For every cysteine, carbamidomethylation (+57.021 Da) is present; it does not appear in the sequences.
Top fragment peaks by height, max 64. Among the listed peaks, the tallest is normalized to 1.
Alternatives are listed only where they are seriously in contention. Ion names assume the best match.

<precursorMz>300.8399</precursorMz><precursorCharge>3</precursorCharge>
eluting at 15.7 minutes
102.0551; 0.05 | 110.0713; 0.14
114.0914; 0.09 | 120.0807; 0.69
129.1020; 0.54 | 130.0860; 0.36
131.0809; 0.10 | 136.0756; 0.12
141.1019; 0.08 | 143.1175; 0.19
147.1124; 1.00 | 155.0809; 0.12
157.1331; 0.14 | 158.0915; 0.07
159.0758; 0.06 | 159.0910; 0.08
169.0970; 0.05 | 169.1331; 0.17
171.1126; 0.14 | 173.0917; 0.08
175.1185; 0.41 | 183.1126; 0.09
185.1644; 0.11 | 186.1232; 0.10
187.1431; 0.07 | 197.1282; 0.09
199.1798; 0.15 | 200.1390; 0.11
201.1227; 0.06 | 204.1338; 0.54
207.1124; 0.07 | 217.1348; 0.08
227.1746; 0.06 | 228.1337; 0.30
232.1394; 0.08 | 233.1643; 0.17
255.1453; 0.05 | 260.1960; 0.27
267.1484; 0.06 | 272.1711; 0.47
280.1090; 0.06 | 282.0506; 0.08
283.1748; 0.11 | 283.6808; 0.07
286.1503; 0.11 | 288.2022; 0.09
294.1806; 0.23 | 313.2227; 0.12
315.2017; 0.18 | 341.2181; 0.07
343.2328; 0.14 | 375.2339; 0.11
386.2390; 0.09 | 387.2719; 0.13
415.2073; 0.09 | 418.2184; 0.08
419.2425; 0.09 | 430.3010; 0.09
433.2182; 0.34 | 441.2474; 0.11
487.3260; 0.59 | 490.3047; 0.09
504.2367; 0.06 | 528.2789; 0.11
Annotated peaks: 175.12 -> y1 | 272.17 -> y2 | 186.12 -> y3(2+) | 286.15 -> b2 | 433.22 -> b3 | 158.09 -> y1-17 | 255.15 -> y2-17 | 415.21 -> b3-18 | 102.06 -> a1 | 294.18 -> internal PVP | 441.25 -> internal FPVP | 120.08 -> imm F
First choice: ERFPVPR 0.95
Chemical formula: C41H65N13O10 | Calculated monoisotopic mass: 899.4977 Da | Matched intensity: 25% | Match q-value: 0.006 | Observed mass: 899.498 Da

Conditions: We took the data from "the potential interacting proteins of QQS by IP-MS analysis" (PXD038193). The sample was taken from Arabidopsis thaliana. Recorded for this sample: material: anthers; time: flower stage 12-15; genotype: wild type; extract: anti-FLAG immunoprecipitation. Protease used: trypsin. The instrument in this experiment was LTQ; ions were fragmented by HCD.